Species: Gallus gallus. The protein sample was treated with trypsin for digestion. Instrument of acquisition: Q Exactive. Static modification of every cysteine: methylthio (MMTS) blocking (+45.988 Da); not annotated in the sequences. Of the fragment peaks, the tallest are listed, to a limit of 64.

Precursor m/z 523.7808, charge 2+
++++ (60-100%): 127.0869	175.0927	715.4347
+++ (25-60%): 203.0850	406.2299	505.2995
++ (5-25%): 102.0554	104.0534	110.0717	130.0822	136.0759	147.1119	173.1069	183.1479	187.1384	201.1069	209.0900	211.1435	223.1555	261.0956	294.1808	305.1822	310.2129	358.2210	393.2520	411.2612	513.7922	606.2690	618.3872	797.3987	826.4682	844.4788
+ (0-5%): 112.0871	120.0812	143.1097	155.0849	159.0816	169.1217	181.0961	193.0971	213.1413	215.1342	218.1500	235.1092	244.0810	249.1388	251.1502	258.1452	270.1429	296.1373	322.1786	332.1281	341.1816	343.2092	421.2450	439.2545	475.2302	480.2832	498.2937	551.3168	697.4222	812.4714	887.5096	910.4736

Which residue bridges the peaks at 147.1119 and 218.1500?
With a residue mass of 71.0371, alanine (A) matches the gap of 71.0381.

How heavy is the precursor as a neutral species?
A neutral mass of 1045.547 Da follows from (m/z − 1.00728) × 2.

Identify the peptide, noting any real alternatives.
AMEPIVTSAK (confidence 99%)

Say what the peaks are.
102.06 = imm(E) | 104.05 = imm(M) | 147.11 = y1 | 175.09 = a2 | 183.15 = internal-PI-CO | 203.09 = b2 | 211.14 = internal-PI | 218.15 = y2 | 305.18 = y3 | 310.21 = internal-PIV | 332.13 = b3 | 358.22 = y7++ | 406.23 = y4 | 411.26 = internal-PIVT | 439.25 = internal-EPIV | 498.29 = internal-PIVTS | 505.30 = y5 | 618.39 = y6 | 697.42 = y7-H2O | 715.43 = y7 | 826.47 = y8-H2O | 844.48 = y8